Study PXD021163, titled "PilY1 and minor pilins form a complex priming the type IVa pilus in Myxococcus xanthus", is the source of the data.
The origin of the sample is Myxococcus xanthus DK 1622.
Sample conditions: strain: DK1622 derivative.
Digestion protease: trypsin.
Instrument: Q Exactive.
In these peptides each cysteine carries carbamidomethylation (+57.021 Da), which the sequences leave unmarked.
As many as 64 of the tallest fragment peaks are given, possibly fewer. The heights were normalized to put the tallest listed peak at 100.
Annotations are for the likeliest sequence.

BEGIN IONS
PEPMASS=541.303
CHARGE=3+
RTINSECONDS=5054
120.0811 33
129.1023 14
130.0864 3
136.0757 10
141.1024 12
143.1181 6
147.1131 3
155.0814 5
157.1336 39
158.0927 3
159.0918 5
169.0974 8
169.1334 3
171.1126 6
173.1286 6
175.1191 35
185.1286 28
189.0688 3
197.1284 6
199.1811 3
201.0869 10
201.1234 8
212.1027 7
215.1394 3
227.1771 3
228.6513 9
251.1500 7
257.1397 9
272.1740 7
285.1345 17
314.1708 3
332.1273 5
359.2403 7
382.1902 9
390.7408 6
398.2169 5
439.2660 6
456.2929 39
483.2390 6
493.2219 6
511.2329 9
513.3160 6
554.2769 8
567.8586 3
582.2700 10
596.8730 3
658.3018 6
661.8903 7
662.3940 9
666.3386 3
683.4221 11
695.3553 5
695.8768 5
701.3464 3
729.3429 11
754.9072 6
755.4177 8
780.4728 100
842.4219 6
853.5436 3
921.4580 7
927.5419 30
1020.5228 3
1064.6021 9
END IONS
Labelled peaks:
y1 +R	175.1191
y3 +AL	359.2403
y4 +P	456.2929
y4²⁺	228.6513
y7 +GGL	683.4221
y8 +P	780.4728
y8²⁺	390.7408
y9 +F	927.5419
y10 +H	1064.6021
y14²⁺	754.9072
b2 +IA	185.1286
b3 +E	314.1708
b6 +MLH	695.3553
b7 +F	842.4219
y1-NH3	158.0927
y4-NH3	439.2660
b8-H2O	921.4580
a2	157.1336
internal-PA-CO	141.1024
internal-GL-CO	143.1181
internal-PG	155.0814
internal-PA	169.0974
internal-GL	171.1126
internal-AE	201.0869
internal-PGG	212.1027
internal-LH	251.1500
internal-HF-CO	257.1397
internal-HF	285.1345
internal-AEM	332.1273
internal-MLH	382.1902
internal-LHF	398.2169
internal-EMLH	511.2329
imm. F	120.0811
Candidate peptides:
* IAEMLHFPGGLPALR (confidence 99%)
Calculated mass: 1620.8810 Da
Explained intensity: 74%
Cleavages seen: 10 of 14
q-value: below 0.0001
Protein: WD domain, G-beta repeat protein (MXAN_4130, Q1D4W8)
Protein positions: 506-520
Taxon: Myxococcus xanthus